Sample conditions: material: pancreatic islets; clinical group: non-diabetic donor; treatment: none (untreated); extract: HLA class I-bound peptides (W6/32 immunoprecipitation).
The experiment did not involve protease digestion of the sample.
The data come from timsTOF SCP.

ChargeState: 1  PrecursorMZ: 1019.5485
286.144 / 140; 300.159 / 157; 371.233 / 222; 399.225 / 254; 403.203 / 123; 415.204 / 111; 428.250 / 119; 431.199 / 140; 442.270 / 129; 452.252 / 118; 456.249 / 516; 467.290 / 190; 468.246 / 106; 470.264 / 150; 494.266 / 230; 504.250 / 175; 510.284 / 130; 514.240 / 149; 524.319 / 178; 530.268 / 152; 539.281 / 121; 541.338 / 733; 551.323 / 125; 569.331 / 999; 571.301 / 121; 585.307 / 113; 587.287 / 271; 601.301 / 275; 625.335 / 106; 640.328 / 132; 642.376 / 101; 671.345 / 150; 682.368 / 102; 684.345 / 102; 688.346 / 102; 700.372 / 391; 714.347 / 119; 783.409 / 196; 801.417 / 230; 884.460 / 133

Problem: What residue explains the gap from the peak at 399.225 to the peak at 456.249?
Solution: The gap equals 57.024 and corresponds to glycine (G), which has a residue mass of 57.021.

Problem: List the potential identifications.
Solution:
* GIVEGLMTTV, 99%

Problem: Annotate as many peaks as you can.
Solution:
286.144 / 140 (int. VEG); 300.159 / 157 (int. EGL); 371.233 / 222 (a4); 399.225 / 254 (b4); 403.203 / 123 (int. GLMT); 415.204 / 111 (?); 428.250 / 119 (a5); 431.199 / 140 (int. EGLM); 442.270 / 129 (?); 452.252 / 118 (?); 456.249 / 516 (b5); 467.290 / 190 (?); 468.246 / 106 (?); 470.264 / 150 (?); 494.266 / 230 (?); 504.250 / 175 (?); 510.284 / 130 (?); 514.240 / 149 (?); 524.319 / 178 (?); 530.268 / 152 (?); 539.281 / 121 (?); 541.338 / 733 (a6); 551.323 / 125 (b6-H2O); 569.331 / 999 (b6); 571.301 / 121 (?); 585.307 / 113 (?); 587.287 / 271 (?); 601.301 / 275 (?); 625.335 / 106 (?); 640.328 / 132 (?); 642.376 / 101 (?); 671.345 / 150 (?); 682.368 / 102 (b7-H2O); 684.345 / 102 (?); 688.346 / 102 (?); 700.372 / 391 (b7); 714.347 / 119 (?); 783.409 / 196 (b8-H2O); 801.417 / 230 (b8); 884.460 / 133 (b9-H2O)